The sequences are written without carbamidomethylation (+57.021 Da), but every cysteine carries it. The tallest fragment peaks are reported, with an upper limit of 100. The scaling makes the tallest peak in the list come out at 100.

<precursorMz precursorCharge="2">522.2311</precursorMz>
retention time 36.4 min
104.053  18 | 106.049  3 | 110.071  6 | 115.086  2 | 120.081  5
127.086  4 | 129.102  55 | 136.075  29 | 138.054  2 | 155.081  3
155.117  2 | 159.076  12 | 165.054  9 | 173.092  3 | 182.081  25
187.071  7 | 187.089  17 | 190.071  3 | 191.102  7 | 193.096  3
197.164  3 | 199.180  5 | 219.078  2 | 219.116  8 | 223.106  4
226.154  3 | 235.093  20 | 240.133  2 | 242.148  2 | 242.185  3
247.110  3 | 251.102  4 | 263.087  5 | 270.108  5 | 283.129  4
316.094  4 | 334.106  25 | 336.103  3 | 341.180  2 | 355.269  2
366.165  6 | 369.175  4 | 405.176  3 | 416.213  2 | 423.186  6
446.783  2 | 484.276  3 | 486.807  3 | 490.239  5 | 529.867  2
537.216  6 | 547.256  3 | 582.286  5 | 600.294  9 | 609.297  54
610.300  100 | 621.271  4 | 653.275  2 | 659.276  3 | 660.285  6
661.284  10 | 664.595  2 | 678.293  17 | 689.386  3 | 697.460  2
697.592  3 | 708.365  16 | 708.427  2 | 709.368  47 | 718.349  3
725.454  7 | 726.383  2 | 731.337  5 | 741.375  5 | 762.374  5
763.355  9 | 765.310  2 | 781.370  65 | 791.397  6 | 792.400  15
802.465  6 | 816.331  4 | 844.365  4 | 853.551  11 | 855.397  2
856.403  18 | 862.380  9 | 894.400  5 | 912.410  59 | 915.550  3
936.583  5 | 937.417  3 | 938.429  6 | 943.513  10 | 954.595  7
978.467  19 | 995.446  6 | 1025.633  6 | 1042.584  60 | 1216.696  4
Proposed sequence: MMKTEGPSY [high]
Modifications: none
Calculated monoisotopic mass: 1042.4464 Da
Bond coverage: 6 of 8
Peaks accounted for: 182.081 is y1 +Y, 366.165 is y3 +PS, 423.186 is y4 +G, 653.275 is y6 +TE, 781.370 is y7 +K, 912.410 is y8 +M, 263.087 is b2 +MM, 621.271 is b5 +KTE, 678.293 is b6 +G, 862.380 is b8 +PS, 251.102 is y2-H2O, 405.176 is y4-H2O, 763.355 is y7-H2O, 894.400 is y8-H2O, 660.285 is b6-H2O, 844.365 is b8-H2O, 235.093 is a2, 416.213 is int(KTEG), 104.053 is imm M, 136.075 is imm Y
Another precursor seems to contribute: KLIQELKTA, 2+, precursor 522.33. Ions: 191.102 is y2, 242.185 is b2, 355.269 is b3, 725.454 is b6, 802.465 is y7, 853.551 is b7, 915.550 is y8, 954.595 is b8

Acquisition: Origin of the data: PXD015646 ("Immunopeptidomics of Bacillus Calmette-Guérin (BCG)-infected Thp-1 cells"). The study looks for mycobacterial peptides presented by HLA molecules on THP-1 macrophages infected with BCG, to find new tuberculosis vaccine antigens. HLA class I (W6/32) peptides were eluted from infected cells under several conditions (live or heat-killed BCG, with or without IFN-gamma plus anti-IL10, harvested at 1 or 7 days). Each sample was split into two HPLC fraction pools. No protease digestion was performed before the peptides were measured. Acquired on Orbitrap Fusion Lumos.